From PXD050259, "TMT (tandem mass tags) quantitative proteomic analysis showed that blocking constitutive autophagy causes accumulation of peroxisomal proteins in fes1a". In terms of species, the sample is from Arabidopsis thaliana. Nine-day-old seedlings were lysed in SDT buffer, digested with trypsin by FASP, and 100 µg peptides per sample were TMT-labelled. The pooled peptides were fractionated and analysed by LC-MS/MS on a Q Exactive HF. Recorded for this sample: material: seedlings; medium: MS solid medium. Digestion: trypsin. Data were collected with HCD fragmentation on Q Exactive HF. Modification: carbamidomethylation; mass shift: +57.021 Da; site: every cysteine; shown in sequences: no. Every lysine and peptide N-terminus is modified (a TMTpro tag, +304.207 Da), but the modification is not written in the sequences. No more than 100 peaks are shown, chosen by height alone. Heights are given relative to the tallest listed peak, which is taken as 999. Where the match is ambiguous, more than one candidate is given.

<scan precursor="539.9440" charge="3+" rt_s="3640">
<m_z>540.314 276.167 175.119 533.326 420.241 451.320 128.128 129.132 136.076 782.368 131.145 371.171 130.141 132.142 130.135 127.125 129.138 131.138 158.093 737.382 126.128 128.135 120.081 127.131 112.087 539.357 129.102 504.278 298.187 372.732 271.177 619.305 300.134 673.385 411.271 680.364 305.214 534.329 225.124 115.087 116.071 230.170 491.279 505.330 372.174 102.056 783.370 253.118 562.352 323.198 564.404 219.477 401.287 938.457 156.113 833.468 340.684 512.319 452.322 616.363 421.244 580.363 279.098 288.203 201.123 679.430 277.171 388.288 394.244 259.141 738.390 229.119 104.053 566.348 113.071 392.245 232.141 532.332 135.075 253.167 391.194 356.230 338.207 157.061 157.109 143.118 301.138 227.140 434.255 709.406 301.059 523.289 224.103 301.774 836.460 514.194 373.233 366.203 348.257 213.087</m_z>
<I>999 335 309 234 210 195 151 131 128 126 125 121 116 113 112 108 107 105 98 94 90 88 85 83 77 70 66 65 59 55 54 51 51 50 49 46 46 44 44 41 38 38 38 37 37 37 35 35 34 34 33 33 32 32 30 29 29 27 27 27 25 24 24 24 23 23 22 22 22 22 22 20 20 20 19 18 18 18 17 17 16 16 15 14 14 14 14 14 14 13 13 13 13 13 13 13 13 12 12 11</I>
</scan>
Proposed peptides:
#1 DIM(ox)GVYDLDTR 0.99
Formula: C63[13C]7H113N15[15N]2O24S | Theoretical neutral mass: 1616.8041 Da | Precursor error: +3.8 ppm | Share of listed intensity explained: 56% | Bond coverage: 10 of 10 | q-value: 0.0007 | Neutral mass: 1616.810 Da | Residues whose order the peaks leave open: none
Ion assignments: 175.119 y1, 276.167 y2, 391.194 y3, 504.278 y4, 619.305 y5, 782.368 y6, 938.457 y8, 420.241 b1, 533.326 b2, 680.364 b3, 737.382 b4, 157.109 y1-H2O, 158.093 y1-NH3, 259.141 y2-NH3, 616.363 b3-CH4SO, 673.385 b4-CH4SO, 392.245 a1, 505.330 a2, 201.123 int. DL-CO, 229.119 int. DL, 279.098 int. YD, 104.053 Imm-M, 112.087 Imm-R-NH3, 136.076 Imm-Y, 305.214 tag ion, 126.128 tag reporter, 127.125 tag reporter, 127.131 tag reporter, 128.128 tag reporter, 128.135 tag reporter, 129.132 tag reporter, 129.138 tag reporter, 130.135 tag reporter, 130.141 tag reporter, 131.138 tag reporter, 131.145 tag reporter, 132.142 tag reporter, 277.171 y2 iso1, 421.244 b1 iso1, 534.329 b2 iso1, 738.390 b4 iso1, 783.370 y6 iso1